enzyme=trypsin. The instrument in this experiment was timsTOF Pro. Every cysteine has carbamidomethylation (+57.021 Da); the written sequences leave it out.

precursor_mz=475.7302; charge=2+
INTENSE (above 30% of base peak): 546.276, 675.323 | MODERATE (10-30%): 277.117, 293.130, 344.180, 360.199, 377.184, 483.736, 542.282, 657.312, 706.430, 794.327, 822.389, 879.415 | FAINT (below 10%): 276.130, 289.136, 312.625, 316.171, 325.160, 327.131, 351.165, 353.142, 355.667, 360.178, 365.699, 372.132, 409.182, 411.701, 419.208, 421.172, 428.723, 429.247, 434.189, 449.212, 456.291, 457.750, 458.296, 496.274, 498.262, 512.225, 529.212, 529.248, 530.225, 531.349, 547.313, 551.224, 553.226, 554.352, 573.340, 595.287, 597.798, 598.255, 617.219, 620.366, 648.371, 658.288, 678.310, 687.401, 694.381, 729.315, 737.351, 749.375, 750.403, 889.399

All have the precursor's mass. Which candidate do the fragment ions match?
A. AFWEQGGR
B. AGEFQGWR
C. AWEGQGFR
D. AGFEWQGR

Answer: D (AGFEWQGR).

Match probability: 0.99
Peak identities: 276.130: b3, 277.117: internal FE, 360.199: y3, 411.701: y6^2+, 529.248: y4-17, 546.276: y4, 657.312: y5-18, 658.288: y5-17, 675.323: y5, 822.389: y6, 879.415: y7